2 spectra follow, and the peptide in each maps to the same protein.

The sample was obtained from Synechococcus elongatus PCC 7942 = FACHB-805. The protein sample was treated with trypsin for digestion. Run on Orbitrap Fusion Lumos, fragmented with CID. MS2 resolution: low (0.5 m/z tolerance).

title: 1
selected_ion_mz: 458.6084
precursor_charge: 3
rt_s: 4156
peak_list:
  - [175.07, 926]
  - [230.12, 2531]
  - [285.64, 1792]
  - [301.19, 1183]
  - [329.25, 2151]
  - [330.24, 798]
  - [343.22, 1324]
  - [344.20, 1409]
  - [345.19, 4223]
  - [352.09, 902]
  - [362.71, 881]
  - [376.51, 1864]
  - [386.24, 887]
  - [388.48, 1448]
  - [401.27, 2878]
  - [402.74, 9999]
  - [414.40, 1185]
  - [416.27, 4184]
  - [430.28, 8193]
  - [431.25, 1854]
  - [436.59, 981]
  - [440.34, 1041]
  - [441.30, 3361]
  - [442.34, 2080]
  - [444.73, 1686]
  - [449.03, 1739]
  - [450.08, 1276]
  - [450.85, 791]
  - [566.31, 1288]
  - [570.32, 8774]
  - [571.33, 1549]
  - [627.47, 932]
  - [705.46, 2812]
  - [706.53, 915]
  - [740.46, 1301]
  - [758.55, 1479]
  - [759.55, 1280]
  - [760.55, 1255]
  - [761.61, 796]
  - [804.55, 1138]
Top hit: [TMT6plex]-LYQAVPANLR - 95%
Peak annotations:
ion	m/z
y1	175.07
y5^2	285.64
b1	343.22
b5^2	402.74
y5	570.32
y5 iso1	571.33
b4	705.46
b4 iso1	706.53
y7	740.46
b5	804.55

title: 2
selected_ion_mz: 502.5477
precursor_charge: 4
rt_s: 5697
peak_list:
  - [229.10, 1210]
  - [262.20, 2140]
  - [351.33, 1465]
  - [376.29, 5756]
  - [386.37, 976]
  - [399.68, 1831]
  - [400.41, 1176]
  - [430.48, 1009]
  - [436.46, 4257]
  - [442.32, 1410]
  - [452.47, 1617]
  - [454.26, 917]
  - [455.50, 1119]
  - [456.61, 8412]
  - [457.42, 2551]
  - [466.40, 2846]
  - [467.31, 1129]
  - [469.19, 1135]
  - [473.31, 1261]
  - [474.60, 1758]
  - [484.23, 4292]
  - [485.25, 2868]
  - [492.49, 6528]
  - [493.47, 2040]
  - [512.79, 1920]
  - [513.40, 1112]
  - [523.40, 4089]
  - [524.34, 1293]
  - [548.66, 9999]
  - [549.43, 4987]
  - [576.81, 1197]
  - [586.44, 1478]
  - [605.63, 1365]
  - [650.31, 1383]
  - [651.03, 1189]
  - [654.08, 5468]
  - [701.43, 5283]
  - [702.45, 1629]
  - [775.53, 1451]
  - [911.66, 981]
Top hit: [TMT6plex]-GVSLDPILAGFGQFK[TMT6plex] - 99%
Peak annotations:
ion	m/z
y2^2	262.20
y1	376.29
b2	386.37
b7^2	456.61
b3	473.31
y7^2	492.49
b8^2	512.79
y2	523.40
y2 iso1	524.34
b9^2 or y8^2	548.66
b10^2	576.81
b4	586.44
y9^2	605.63
b11^2	650.31
y10^2	654.08
b5	701.43
b5 iso1	702.45
b7	911.66

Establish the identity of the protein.
Iron deficiency-induced protein A (idiA, Q31L64).

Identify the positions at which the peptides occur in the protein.
LYQAVPANLR (121-130), GVSLDPILAGFGQFK (317-331).

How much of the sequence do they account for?
Coverage 7% (25/357 residues).